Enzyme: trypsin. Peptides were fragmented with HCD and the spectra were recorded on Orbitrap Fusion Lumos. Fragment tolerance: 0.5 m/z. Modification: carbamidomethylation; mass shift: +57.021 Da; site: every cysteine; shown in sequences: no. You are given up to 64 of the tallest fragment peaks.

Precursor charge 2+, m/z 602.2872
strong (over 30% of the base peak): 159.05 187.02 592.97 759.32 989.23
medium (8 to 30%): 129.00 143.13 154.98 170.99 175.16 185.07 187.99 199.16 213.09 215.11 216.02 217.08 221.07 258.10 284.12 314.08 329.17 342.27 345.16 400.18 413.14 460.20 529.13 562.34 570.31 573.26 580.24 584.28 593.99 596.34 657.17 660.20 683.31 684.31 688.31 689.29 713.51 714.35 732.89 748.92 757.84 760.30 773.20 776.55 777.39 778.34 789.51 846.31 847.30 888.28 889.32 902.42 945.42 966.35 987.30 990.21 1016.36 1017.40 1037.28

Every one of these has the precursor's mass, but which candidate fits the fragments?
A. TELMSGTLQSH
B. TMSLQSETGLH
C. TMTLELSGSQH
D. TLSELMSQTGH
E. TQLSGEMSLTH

Candidate D: TLSELMSQTGH.

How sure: very strong
Peak assignments:
a2: 187.02
p-H2O++: 592.97
y9: 989.23
b2: 215.11
y6: 660.20
y5: 529.13
y9 13C: 990.21
y7: 773.20
b4-H2O: 413.14
y2: 213.09
y8: 902.42
y3: 314.08
b6-H2O: 657.17
b3-H2O: 284.12